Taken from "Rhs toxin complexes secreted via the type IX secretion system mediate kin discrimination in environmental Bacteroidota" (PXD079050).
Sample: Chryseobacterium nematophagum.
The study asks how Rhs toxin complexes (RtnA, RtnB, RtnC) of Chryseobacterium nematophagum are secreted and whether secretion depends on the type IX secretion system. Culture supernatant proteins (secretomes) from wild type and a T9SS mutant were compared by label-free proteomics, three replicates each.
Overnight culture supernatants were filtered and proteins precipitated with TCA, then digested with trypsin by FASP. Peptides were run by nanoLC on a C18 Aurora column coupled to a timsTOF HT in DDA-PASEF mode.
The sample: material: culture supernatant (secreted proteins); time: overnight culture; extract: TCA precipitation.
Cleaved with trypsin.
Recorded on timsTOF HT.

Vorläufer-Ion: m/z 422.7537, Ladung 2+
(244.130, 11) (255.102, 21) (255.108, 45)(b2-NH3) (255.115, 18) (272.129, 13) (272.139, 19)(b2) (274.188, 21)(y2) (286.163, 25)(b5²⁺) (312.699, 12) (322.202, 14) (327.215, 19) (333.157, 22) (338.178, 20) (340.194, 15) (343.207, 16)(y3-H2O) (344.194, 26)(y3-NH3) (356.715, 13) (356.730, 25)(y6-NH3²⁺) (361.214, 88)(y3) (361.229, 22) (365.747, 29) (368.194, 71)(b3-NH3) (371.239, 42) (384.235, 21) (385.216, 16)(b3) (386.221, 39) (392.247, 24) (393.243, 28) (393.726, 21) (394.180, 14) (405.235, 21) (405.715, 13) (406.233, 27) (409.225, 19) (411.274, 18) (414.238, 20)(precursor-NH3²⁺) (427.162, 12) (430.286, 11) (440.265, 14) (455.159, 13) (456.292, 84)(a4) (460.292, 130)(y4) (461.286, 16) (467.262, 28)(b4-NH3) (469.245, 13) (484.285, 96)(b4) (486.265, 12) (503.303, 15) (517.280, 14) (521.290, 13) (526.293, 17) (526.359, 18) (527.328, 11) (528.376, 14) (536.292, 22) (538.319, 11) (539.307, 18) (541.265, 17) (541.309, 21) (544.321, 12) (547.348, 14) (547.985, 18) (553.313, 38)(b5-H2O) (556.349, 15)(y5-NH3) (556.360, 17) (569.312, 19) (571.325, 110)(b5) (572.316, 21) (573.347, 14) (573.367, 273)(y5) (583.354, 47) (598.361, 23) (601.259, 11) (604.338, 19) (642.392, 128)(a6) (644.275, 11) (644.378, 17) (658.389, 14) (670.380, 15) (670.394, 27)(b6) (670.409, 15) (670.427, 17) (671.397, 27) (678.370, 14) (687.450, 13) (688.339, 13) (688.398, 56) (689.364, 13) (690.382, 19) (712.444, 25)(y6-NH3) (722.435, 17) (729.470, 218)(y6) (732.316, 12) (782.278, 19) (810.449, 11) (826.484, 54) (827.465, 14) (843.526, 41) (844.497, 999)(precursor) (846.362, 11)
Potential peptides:
1. DRLVSVR - firm
Modifications: none | Molecular formula: C35H65N13O11 | Theoretical neutral mass: 843.4926 Da | Precursor mass error: +0.2 ppm | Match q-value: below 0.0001 | Protein match: Gliding motility protein GldN (gldN, A0A3M7LAE5) | Protein positions: 132-138 | Protein's organism: Chryseobacterium nematophagum | Observed mass: 843.493 Da